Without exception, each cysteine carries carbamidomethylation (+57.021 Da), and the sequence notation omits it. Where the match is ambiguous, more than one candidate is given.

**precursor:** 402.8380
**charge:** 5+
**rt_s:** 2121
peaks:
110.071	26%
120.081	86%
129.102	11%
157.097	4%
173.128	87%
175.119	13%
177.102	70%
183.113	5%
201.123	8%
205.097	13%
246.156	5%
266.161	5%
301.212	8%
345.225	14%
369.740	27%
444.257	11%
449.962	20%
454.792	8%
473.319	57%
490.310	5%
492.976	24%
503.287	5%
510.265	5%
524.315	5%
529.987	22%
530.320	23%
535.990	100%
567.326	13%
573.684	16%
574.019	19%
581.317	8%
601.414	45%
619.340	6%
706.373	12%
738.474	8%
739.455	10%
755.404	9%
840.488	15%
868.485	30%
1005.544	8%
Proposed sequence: GFSLEELRVAGIHKKVAR
Confidence: 0.99
Formula: C90H152N28O24
Monoisotopic mass: 2009.1534 Da
Error: +0.1 ppm
Bonds covered: 13 of 17
Protein match: Large ribosomal subunit protein eL13 (RPL13, P26373)
Location: 75-92
Neutral mass: 2009.154 Da
Peak assignments: 110.071 [Imm-H] | 120.081 [Imm-F] | 173.128 [int(SL-CO)] | 175.119 [y1] | 177.102 [a2] | 183.113 [int(SL-H2O)] | 201.123 [int(SL)] | 205.097 [b2] | 246.156 [y2] | 266.161 [int(HK)] | 301.212 [y5(2+)] | 345.225 [y3] | 369.740 [y6(2+)] | 449.962 [y12(3+)] | 454.792 [y8(2+)] | 473.319 [y4] | 490.310 [y9(2+)] | 492.976 [y13(3+)] | 535.990 [y14(3+)] | 573.684 [y15(3+)] | 574.019 [y15(3+) 13C] | 601.414 [y5] | 738.474 [y6]

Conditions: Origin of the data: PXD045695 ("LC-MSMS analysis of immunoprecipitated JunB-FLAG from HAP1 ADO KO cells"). The analysed material came from Homo sapiens. Sample details: strain: HAP1; material: cells; genotype: ADO knockout, transfected with JUNB-FLAG plasmid; health: chronic myelogenous leukemia derived cell line; treatment: non-targeting control siRNA; dose: 25 nM siRNA; medium: IMDM; extract: JUNB-FLAG immunoprecipitation (Flag-Trap), Arg-C digest. Spectra were recorded on Orbitrap Eclipse using HCD fragmentation.